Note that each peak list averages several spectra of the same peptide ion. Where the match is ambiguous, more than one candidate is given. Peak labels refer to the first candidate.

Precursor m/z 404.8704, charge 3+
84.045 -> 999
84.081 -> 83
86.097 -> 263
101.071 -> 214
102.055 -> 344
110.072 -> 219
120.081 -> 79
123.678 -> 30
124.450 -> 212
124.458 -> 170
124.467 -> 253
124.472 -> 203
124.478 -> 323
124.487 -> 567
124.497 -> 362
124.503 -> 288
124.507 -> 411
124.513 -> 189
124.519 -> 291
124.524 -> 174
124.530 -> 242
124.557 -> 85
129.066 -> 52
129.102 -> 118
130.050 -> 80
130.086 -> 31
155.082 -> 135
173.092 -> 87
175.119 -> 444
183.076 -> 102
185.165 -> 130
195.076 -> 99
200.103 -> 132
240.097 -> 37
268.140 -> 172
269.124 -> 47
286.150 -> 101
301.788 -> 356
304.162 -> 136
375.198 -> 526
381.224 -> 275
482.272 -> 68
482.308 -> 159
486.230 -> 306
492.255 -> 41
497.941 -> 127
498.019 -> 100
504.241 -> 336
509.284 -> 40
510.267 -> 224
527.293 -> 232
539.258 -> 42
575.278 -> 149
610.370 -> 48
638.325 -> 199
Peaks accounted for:
| m/z | ion |
|---|---|
| 175.119 | y(1) +R |
| 304.162 | y(2) +E |
| 375.198 | y(3) +A |
| 504.241 | y(4) +E |
| 575.278 | y(5) +A |
| 268.140 | b(2) +E[Glu->pyro-Glu]R |
| 381.224 | b(3) +L |
| 510.267 | b(4) +E |
| 638.325 | b(5) +Q |
| 286.150 | y(2)-H2O |
| 486.230 | y(4)-H2O |
| 492.255 | b(4)-H2O |
| 84.045 | a(1) |
| 482.272 | a(4) |
| 527.293 | internal RLEQ |
| 86.097 | imm. L/I |
| 101.071 | imm. Q |
| 102.055 | imm. E |
Peptide: E[Glu->pyro-Glu]RLEQAEAER
Est. probability: 99%
Matched intensity: 45% | Cleavages seen: 8 of 9 | Protein: Chromosome partition protein MukB (mukB, P22523) | Position in protein: 991-1000 | Order not shown by the fragments: E1-R2

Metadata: The sample originates from Escherichia coli. Frag. method: HCD.